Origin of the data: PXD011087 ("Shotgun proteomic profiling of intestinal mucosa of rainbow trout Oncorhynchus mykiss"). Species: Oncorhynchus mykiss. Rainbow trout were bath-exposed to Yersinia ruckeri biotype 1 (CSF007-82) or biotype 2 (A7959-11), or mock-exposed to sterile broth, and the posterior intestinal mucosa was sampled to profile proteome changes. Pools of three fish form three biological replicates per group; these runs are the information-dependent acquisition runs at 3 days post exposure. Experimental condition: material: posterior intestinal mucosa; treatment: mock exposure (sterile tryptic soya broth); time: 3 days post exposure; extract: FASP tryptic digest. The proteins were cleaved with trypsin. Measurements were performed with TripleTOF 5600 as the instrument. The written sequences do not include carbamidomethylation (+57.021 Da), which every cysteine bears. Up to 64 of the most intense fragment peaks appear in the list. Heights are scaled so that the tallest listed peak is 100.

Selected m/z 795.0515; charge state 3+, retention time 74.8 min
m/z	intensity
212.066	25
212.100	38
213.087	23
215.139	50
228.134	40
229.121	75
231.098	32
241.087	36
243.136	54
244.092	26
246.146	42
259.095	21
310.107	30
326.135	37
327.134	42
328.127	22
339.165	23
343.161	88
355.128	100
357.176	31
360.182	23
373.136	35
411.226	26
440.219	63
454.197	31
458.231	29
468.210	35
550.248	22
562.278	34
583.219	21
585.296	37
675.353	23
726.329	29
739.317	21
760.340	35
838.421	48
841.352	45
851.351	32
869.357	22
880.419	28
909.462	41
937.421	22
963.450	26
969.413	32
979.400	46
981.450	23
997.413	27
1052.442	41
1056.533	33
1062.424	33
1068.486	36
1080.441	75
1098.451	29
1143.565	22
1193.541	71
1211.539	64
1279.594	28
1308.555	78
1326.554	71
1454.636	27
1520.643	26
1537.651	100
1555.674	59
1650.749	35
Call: EENLDMHQTLDQTLLELNNL
P(correct): 99%
Modifications: none; Formula: C100H163N27O38S; Mass error: -1.9 ppm; Backbone bonds with an ion: 11 of 19; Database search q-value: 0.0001; Species: Oncorhynchus mykiss; Observed mass: 2382.133 Da; Order not fixed by the main ion series: L4-H7, L14-L17, N19-L20
Peak labels: 215.139 -> internal-TL, 228.134 -> y2-H2O, 229.121 -> y2-NH3, 231.098 -> a2, 243.136 -> internal-LE, 244.092 -> internal-EN, 246.146 -> y2, 259.095 -> b2, 339.165 -> internal-ENL-H2O, 343.161 -> y3-NH3, 355.128 -> b3-H2O, 357.176 -> internal-ENL, 360.182 -> y3, 373.136 -> b3, 468.210 -> b4-H2O, 585.296 -> y5-NH3, 841.352 -> a7, 851.351 -> b7-H2O, 869.357 -> b7, 969.413 -> a8, 979.400 -> b8-H2O, 997.413 -> b8, 1080.441 -> b9-H2O, 1098.451 -> b9, 1193.541 -> b10-H2O, 1211.539 -> b10, 1308.555 -> b11-H2O, 1326.554 -> b11, 1454.636 -> b12, 1537.651 -> b13-H2O, 1555.674 -> b13, 1650.749 -> b14-H2O